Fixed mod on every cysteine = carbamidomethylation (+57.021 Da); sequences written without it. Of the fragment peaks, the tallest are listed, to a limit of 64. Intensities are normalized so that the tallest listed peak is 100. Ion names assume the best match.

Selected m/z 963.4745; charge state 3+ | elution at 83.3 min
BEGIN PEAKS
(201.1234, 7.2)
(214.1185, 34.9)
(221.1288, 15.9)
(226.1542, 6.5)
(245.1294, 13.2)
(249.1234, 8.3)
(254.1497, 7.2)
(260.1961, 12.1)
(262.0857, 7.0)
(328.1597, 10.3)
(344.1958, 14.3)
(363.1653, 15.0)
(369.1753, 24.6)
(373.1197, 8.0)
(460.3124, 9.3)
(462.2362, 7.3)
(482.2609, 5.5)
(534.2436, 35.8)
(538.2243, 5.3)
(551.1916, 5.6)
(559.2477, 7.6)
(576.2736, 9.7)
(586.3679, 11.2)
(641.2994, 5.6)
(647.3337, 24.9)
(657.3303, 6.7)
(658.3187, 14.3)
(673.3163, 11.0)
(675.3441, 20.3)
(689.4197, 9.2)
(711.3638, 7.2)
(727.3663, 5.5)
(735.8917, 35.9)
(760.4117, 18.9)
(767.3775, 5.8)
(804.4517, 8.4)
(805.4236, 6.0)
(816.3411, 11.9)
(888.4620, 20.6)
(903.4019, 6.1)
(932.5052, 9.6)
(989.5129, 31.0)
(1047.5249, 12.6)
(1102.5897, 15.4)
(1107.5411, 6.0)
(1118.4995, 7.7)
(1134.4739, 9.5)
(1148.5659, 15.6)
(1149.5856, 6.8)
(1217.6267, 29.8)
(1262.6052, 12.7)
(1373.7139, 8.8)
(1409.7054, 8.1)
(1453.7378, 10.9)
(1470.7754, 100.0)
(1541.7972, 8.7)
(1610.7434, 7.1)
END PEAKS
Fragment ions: 260.1961 y2 +IK, 460.3124 y4 +SI, 689.4197 y6 +TQ, 804.4517 y7 +D, 932.5052 y8 +Q, 1047.5249 y9 +D, 1148.5659 y10 +T, 1262.6052 y11 +N, 1409.7054 y12 +F, 1610.7434 y14 +NS, 1107.5411 y19 2+, 249.1234 b2 +TF, 363.1653 b3 +N, 462.2362 b4 +V, 576.2736 b5 +N, 675.3441 b6 +V, 559.2477 b5-NH3, 657.3303 b6-H2O, 658.3187 b6-NH3, 221.1288 a2, 328.1597 internal NVN, 344.1958 internal VPF
Peptide call: TFNVNVPFVLM(ox)NSFNTDQDTQSIIK 0.99
Theoretical neutral mass: 2887.4062 Da
Precursor error: -1.6 ppm
Intensity explained: 30%
Source protein: UTP--glucose-1-phosphate uridylyltransferase (ASPBRDRAFT_59659, A0A1L9U4G0)
Species: Aspergillus brasiliensis
Measured neutral mass: 2887.402 Da
Residues whose order the peaks leave open: T1-F2, P7-M11, N12-S13, T20-Q21, S22-I23, I24-K25

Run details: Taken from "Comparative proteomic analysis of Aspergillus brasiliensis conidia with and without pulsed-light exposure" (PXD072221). The sample under study is from Aspergillus brasiliensis CBS 101740. Sample details: strain: CBS 101740; material: conidia; treatment: pulsed light; dose: 1.24 J/cm2. Digestion protease: trypsin. Recorded on Q Exactive HF.